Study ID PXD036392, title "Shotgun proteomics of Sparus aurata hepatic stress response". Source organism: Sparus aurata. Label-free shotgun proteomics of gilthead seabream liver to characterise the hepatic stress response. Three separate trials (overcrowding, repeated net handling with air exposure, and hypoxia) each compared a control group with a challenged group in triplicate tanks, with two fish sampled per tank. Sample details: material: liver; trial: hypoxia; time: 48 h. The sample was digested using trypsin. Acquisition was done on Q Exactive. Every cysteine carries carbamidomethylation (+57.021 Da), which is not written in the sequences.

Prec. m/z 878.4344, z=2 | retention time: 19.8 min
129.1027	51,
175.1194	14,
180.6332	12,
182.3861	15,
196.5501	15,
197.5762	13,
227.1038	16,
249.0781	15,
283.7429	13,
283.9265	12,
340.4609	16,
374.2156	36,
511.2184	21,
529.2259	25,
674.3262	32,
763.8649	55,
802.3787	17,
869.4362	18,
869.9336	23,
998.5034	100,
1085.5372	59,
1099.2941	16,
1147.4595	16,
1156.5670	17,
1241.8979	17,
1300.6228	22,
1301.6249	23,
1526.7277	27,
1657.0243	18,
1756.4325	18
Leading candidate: KTPEGSASPVQGQDGAAR - 0.99
Chemical formula: C71H118N24O28
Calculated monoisotopic mass: 1754.8547 Da
Precursor error: -0.3 ppm
Share of listed intensity explained: 64%
Backbone bonds with an ion: 9 of 17
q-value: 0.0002
Source protein: Mitochondrial import receptor subunit TOM70 (TOMM70, A0A671WCC5)
Location: 54-71
Protein's organism: Sparus aurata
Order taken from the database: K1-T2, P3-E4, G5-S6, P9-V10, G12-D14, G15-A17
Peak annotations: 175.1194 [y1 +R], 374.2156 [y4 +GAA], 674.3262 [y7 +GQD], 802.3787 [y8 +Q], 998.5034 [y10 +PV], 1085.5372 [y11 +S], 1156.5670 [y12 +A], 1300.6228 [y14 +GS], 1526.7277 [y16 +PE], 763.8649 [y16 2+], 869.4362 [parent-H2O 2+], 869.9336 [parent-NH3 2+], 227.1038 [internal-PE], 529.2259 [internal-PEGSAS], 1301.6249 [y14 isotope]